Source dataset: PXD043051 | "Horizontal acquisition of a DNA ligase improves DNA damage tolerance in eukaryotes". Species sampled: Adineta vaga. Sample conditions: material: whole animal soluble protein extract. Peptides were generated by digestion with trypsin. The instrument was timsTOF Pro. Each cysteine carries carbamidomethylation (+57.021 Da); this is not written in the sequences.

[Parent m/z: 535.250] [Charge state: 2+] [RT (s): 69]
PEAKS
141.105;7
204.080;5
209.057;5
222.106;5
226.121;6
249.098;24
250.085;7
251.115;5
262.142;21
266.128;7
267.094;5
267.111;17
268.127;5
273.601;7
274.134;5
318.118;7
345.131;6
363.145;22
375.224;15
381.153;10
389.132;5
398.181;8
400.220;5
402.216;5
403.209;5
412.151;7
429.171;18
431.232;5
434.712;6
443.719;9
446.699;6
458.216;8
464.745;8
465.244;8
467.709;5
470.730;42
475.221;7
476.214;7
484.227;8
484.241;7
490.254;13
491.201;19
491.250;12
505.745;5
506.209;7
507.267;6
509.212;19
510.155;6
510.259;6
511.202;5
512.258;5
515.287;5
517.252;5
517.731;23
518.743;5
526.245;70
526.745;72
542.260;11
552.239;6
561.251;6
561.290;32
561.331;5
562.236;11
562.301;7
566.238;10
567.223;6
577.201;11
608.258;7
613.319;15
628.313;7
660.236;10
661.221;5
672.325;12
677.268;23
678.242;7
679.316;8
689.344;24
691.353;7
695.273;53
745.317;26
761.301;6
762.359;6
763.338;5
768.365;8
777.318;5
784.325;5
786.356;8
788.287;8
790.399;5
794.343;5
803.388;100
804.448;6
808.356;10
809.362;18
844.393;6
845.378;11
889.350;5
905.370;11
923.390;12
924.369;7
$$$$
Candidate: EHNQADIDK
Confidence: 99%
Modifications: none; Chemical formula: C43H68N14O18; Intensity explained: 55%; Bonds covered: 8 of 8; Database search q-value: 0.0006; Residues the ladder does not order: none
Fragment assignments: b2-H2O 249.10, y2 262.14, b2 267.11, b3-H2O 363.15, y3 375.22, b3 381.15, NQAD internal 429.17, y8(2+) 470.73, y4 490.25, b4-H2O 491.20, b4 509.21, precursor-H2O(2+) 526.25, precursor-NH3(2+) 526.75, y5 561.29, b5-H2O 562.24, y6-NH3 672.33, b6-H2O 677.27, b6-NH3 678.24, y6 689.34, b6 695.27, y7-NH3 786.36, y7 803.39, b7 808.36, b8-H2O 905.37, b8 923.39